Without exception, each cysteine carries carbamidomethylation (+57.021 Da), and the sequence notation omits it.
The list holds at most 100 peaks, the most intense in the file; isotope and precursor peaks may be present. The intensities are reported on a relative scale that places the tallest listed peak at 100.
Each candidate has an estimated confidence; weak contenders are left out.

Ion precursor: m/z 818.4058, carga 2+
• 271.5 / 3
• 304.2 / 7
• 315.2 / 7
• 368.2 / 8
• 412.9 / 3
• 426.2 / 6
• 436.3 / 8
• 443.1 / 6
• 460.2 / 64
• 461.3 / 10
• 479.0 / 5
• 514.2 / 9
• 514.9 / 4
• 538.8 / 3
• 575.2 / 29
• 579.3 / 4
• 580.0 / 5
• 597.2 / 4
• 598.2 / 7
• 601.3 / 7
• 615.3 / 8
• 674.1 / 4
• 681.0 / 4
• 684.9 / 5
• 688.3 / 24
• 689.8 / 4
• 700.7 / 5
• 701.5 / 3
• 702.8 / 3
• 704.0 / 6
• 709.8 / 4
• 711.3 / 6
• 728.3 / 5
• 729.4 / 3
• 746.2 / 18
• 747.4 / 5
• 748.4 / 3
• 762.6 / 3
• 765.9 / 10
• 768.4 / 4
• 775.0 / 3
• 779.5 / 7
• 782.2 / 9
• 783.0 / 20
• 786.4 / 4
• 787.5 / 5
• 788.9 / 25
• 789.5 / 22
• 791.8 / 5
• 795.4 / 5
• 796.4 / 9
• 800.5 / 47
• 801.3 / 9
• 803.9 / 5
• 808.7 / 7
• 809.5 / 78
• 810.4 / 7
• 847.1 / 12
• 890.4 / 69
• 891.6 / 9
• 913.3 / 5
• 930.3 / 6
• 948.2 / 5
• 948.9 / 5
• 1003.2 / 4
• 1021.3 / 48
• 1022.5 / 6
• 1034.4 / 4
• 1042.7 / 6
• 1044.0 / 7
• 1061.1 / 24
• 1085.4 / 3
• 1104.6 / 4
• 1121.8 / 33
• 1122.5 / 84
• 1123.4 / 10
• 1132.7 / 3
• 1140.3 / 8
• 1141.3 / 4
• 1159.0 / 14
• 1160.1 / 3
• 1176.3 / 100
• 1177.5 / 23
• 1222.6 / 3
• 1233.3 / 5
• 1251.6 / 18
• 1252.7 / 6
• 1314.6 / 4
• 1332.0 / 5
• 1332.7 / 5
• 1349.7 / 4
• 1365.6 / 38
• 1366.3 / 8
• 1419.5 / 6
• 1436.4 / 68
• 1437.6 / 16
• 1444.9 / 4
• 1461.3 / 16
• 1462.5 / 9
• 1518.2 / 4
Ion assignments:
304.2	y2
460.2	y4
575.2	y5
688.3	y6
789.5	y7
890.4	y8
1021.3	y9
1122.5	y10
1251.6	y11
1365.6	y12
1436.4	y13
783.0	y14++
514.2	b5
615.3	b6
746.2	b7
847.1	b8
948.2	b9
1176.3	b11
443.1	y4-NH3
1104.6	y10-H2O
1419.5	y13-NH3
368.2	b4-NH3
597.2	b6-H2O
598.2	b6-NH3
728.3	b7-H2O
930.3	b9-H2O
1314.6	b13-H2O
809.5	precursor-H2O++
461.3	y4 isotope
747.4	b7 isotope
1123.4	y10 isotope
1177.5	b11 isotope
1252.7	y11 isotope
1437.6	y13 isotope
Candidate: AKANETMTTLDGVER (near certain)
PTMs: none
Molecular formula: C66H114N20O26S
Theoretical neutral mass: 1634.7934 Da
Precursor mass error: +2.2 ppm
Cleavages seen: 12 of 14
From protein: Phenylalanine--tRNA ligase beta subunit (pheT, A0A2T5IKM8)
Protein positions: 290-304
Species: Trichococcus patagoniensis
Neutral mass: 1634.797 Da
Residues whose order the peaks leave open: G12-V13, E14-R15

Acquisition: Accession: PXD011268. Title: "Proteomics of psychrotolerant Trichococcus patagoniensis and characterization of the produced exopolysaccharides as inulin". Sample species: Trichococcus patagoniensis. The sample: strain: DSM 18806T; material: cells; treatment: growth at 30 °C; extract: French press lysate, in-gel tryptic digest; fraction: gel slice a. The digesting enzyme was trypsin. Setup: LTQ Orbitrap, CID. Fragment m/z values are accurate only to about 0.5.